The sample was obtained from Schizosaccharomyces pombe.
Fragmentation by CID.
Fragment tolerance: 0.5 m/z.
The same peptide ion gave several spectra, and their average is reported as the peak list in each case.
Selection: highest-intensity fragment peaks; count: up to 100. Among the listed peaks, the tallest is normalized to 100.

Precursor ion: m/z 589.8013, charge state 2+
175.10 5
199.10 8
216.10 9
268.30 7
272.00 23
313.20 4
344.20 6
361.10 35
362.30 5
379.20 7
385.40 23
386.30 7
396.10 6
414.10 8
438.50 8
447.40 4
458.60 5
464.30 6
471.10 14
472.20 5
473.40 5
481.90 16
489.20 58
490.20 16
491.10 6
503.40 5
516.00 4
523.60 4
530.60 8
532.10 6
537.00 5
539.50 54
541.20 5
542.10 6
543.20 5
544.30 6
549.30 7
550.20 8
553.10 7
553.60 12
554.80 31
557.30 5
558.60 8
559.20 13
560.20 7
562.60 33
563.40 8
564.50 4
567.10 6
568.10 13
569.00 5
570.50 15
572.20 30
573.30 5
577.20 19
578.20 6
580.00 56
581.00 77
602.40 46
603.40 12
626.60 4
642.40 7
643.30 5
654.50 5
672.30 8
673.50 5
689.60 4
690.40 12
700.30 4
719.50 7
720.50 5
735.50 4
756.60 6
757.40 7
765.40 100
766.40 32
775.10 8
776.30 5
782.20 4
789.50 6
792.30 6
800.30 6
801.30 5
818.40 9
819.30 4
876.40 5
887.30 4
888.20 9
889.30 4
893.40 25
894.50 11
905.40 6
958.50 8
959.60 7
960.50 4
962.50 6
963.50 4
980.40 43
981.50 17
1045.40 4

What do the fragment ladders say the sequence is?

From precursor m/z 589.8013 and charge 2+, the neutral mass comes to 1177.588 Da.

y ions, from the C-terminus, starting at water plus a proton (19.018):
y1 175.10: +156.08 = R
y2 361.10: +186.00 = W
y3 489.20: +128.10 = K/Q
y4 602.40: +113.20 = L/I
y5 765.40: +163.00 = Y
y6 893.40: +128.00 = K/Q
y7 980.40: +87.00 = S
From the end of the y ladder to the whole peptide (MH+): 198.20 = a gap that fits P + T, or V + V (order open)

b series, read from the N-terminus, beginning at a proton (1.007):
b2 199.10: +198.09 = a gap that fits P + T, or V + V (order open)
b4 414.10: +215.00 = a gap that fits K/Q + S, or N + T (order open)
b5 577.20: +163.10 = Y
b6 690.40: +113.20 = L/I
b7 818.40: +128.00 = K/Q
Delta mass, final b ion to full peptide (MH+ minus water): 342.18 = a gap that fits R + W (order open)

Partial sequence: [198.09]S(K/Q)YL(K/Q)WR. Mass does not tell L from I, so L stands for either.

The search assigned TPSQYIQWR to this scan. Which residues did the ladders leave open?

198.09: TP, 198.100 by calculation
Calculated mass 1177.588 Da; observed 1177.588 Da.

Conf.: 99%
Fragment assignments: 175.10 -> y1; 199.10 -> b2; 361.10 -> y2; 362.30 -> y2 13C; 396.10 -> b4-H2O; 414.10 -> b4; 471.10 -> y3-H2O; 481.90 -> y7-H2O 2+; 489.20 -> y3; 490.20 -> y3 13C; 539.50 -> y8 2+; 559.20 -> b5-H2O; 577.20 -> b5; 578.20 -> b5 13C; 581.00 -> precursor-H2O 2+; 602.40 -> y4; 603.40 -> y4 13C; 672.30 -> b6-H2O; 690.40 -> b6; 765.40 -> y5; 766.40 -> y5 13C; 800.30 -> b7-H2O; 818.40 -> b7; 819.30 -> b7 13C; 876.40 -> y6-NH3; 893.40 -> y6; 894.50 -> y6 13C; 962.50 -> y7-H2O; 980.40 -> y7; 981.50 -> y7 13C